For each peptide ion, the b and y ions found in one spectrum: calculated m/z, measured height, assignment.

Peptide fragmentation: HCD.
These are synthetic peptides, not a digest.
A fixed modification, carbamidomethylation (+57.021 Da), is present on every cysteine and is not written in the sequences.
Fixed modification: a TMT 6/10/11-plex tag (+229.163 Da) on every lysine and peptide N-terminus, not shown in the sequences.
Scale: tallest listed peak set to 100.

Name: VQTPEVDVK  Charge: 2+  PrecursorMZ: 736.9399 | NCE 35
    (329.24, 81) "b1"
    (376.28, 55) "y1"
    (457.30, 77) "b2"
    (475.34, 100) "y2"
    (558.34, 44) "b3"
    (590.37, 19) "y3"
    (689.44, 12) "y4"
    (784.44, 12) "b5"
    (818.48, 3) "y5"
    (883.51, 5) "b6"
    (915.53, 34) "y6"
    (998.54, 20) "b7"
    (1016.58, 7) "y7"
    (1097.60, 3) "b8"
    (1144.64, 5) "y8"

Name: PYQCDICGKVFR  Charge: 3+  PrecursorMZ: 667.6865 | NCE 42
    (175.12, 100) "y1"
    (322.19, 20) "y2"
    (327.22, 5) "b1"
    (389.76, 3) "y4 2+"
    (418.27, 10) "y5 2+"
    (421.26, 11) "y3"
    (490.29, 61) "b2"
    (498.29, 11) "y6 2+"
    (554.83, 74) "y7 2+"
    (612.34, 3) "y8 2+"
    (618.34, 36) "b3"
    (692.36, 5) "y9 2+"
    (756.39, 5) "y10 2+"
    (778.38, 7) "b4"
    (778.51, 1) "y4"
    (790.90, 9) "b9 2+"
    (835.54, 10) "y5"
    (837.92, 5) "y11 2+"
    (840.44, 4) "b10 2+"
    (893.40, 58) "b5"
    (913.97, 6) "b11 2+"
    (995.57, 15) "y6"
    (1006.49, 6) "b6"
    (1108.65, 13) "y7"
    (1166.52, 2) "b7"
    (1223.68, 5) "y8"
    (1383.71, 8) "y9"
    (1511.77, 2) "y10"
    (1674.83, 3) "y11"

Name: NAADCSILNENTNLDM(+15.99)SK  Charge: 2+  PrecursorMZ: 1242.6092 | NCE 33
    (344.21, 30) "b1"
    (376.28, 30) "y1"
    (415.25, 27) "b2"
    (463.31, 22) "y2"
    (486.29, 30) "b3"
    (601.31, 100) "b4"
    (610.34, 40) "y3"
    (725.37, 12) "y4"
    (761.34, 18) "b5"
    (838.45, 5) "y5"
    (848.38, 38) "b6"
    (952.50, 8) "y6"
    (961.46, 40) "b7"
    (1053.54, 5) "y7"
    (1074.55, 35) "b8"
    (1167.59, 10) "y8"
    (1188.59, 20) "b9"
    (1296.63, 5) "y9"
    (1317.63, 10) "b10"
    (1410.67, 8) "y10"
    (1431.67, 5) "b11"
    (1523.76, 8) "y11"
    (1532.72, 2) "b12"
    (1874.88, 2) "b15"

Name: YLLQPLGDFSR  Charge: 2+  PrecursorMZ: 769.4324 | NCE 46
    (175.12, 46) "y1"
    (262.15, 10) "y2"
    (393.23, 100) "b1"
    (409.22, 63) "y3"
    (506.32, 81) "b2"
    (524.25, 4) "y4"
    (581.27, 6) "y5"
    (619.40, 44) "b3"
    (694.35, 3) "y6"
    (747.46, 24) "b4"
    (791.40, 16) "y7"
    (919.46, 2) "y8"
    (1032.55, 5) "y9"
    (1145.63, 4) "y10"

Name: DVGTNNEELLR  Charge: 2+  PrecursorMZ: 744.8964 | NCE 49
    (175.12, 73) "y1"
    (288.20, 8) "y2"
    (345.20, 100) "b1"
    (401.29, 11) "y3"
    (444.27, 26) "b2"
    (501.29, 31) "b3"
    (530.33, 7) "y4"
    (602.33, 13) "b4"
    (659.37, 1) "y5"
    (716.38, 19) "b5"
    (773.42, 2) "y6"
    (830.42, 10) "b6"
    (887.46, 1) "y7"
    (959.46, 3) "b7"
    (1144.60, 2) "y10"

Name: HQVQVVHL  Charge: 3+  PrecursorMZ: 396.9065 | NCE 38
    (132.10, 19) "y1"
    (184.12, 19) "b1 2+"
    (234.15, 12) "y4 2+"
    (248.15, 35) "b2 2+"
    (269.16, 63) "y2"
    (297.68, 10) "b3 2+"
    (298.18, 4) "y5 2+"
    (347.72, 8) "y6 2+"
    (361.71, 34) "b4 2+"
    (367.23, 100) "b1"
    (368.23, 22) "y3"
    (467.30, 8) "y4"
    (495.29, 42) "b2"
    (594.36, 25) "b3"
    (595.36, 7) "y5"
    (722.41, 16) "b4"
    (821.48, 4) "b5"
    (822.48, 3) "y7"

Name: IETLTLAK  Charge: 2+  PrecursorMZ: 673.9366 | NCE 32
    (343.25, 83) "b1"
    (376.28, 83) "y1"
    (447.31, 83) "y2"
    (472.30, 83) "b2"
    (560.40, 50) "y3"
    (573.34, 50) "b3"
    (661.44, 100) "y4"
    (686.43, 67) "b4"
    (774.53, 50) "y5"
    (787.48, 67) "b5"
    (875.58, 67) "y6"
    (900.56, 50) "b6"
    (971.60, 50) "b7"
    (1004.62, 100) "y7"

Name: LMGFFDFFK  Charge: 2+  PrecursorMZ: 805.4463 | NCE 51
    (343.25, 100) "b1"
    (376.28, 26) "y1"
    (474.29, 39) "b2"
    (523.34, 11) "y2"
    (531.32, 39) "b3"
    (670.41, 5) "y3"
    (678.38, 11) "b4"
    (785.44, 1) "y4"
    (825.45, 2) "b5"
    (940.48, 8) "b6"

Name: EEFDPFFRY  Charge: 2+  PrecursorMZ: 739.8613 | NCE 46
    (182.08, 1) "y1"
    (338.18, 6) "y2"
    (359.21, 31) "b1"
    (485.25, 5) "y3"
    (488.26, 47) "b2"
    (632.32, 2) "y4"
    (635.32, 20) "b3"
    (729.37, 64) "y5"
    (750.35, 100) "b4"
    (847.40, 5) "b5"
    (994.47, 3) "b6"

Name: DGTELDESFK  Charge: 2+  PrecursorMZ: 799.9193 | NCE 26
    (345.20, 53) "b1"
    (376.28, 41) "y1"
    (402.22, 8) "b2"
    (503.27, 14) "b3"
    (523.34, 18) "y2"
    (610.38, 35) "y3"
    (632.31, 37) "b4"
    (739.42, 94) "y4"
    (745.39, 23) "b5"
    (854.45, 30) "y5"
    (860.42, 100) "b6"
    (967.53, 34) "y6"
    (989.46, 34) "b7"
    (1076.49, 17) "b8"
    (1096.57, 15) "y7"
    (1197.62, 5) "y8"
    (1223.56, 13) "b9"
    (1254.64, 44) "y9"